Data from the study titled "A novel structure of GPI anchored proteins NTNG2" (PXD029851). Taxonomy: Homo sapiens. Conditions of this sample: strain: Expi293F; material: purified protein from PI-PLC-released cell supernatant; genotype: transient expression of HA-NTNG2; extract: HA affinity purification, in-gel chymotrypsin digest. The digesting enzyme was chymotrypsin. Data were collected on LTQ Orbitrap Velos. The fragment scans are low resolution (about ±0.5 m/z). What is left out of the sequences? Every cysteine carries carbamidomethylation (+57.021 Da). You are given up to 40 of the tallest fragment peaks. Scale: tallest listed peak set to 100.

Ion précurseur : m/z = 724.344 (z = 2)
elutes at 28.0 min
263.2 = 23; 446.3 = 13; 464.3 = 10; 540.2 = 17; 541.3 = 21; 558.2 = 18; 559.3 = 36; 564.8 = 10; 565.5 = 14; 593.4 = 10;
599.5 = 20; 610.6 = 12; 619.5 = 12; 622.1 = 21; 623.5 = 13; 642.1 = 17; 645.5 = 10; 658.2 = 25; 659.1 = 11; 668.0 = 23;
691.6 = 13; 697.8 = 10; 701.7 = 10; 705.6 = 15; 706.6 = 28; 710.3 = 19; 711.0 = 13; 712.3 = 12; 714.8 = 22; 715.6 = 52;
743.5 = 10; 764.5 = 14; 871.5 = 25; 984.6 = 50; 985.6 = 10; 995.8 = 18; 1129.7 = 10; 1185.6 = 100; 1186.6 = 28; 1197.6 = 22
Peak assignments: 263.2 -> y2 +PF, 743.5 -> y6, 871.5 -> y7 +Q, 984.6 -> y8 +I, 1197.6 -> y11 +GGV, 599.5 -> y11²⁺, 464.3 -> b5, 1185.6 -> b11, 593.4 -> b11²⁺, 642.1 -> b12²⁺ +P, 446.3 -> b5-H2O, 559.3 -> b6-H2O, 715.6 -> p-H2O²⁺, 985.6 -> y8 M+1, 1186.6 -> b11 M+1
Matches:
  SYGGVIQDDHIPF - 0.99
Modifications: none
Formula: C66H94N16O21
Intensity explained: 52%
Cleavages seen: 6 of 12
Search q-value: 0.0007
Protein match: Glutaminyl-peptide cyclotransferase (QPCT, Q16769)
Protein positions: 298-310
Protein's organism: Homo sapiens
Measured neutral mass: 1446.673 Da
Stretches of unproven order: S1-Y2, G3-V5, D8-I11